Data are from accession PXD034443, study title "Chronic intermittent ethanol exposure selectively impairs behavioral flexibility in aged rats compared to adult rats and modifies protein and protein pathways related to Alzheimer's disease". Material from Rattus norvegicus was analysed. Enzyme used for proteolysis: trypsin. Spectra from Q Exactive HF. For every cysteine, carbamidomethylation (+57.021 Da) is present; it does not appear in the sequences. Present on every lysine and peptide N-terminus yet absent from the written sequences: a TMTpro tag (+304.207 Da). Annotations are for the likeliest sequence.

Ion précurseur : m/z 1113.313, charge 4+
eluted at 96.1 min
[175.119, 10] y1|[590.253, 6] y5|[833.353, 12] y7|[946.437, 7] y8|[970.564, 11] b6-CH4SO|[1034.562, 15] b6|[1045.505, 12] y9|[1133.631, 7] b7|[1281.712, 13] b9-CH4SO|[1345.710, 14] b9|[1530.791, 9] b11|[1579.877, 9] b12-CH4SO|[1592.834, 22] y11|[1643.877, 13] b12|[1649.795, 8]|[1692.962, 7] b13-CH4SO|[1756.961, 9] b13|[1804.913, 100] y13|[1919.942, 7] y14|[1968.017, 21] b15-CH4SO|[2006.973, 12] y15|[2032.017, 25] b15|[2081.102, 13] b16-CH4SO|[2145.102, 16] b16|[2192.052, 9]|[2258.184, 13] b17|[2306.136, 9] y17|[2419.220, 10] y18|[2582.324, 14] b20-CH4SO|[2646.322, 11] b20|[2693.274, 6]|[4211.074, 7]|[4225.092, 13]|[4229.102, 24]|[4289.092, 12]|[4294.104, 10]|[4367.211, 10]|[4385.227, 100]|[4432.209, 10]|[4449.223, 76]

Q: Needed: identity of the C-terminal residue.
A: R = arginine.

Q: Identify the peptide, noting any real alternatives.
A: IM(ox)RPTDVPDQGLLCDLLWSDPDKDVLGWGENDR
Posterior probability: 0.99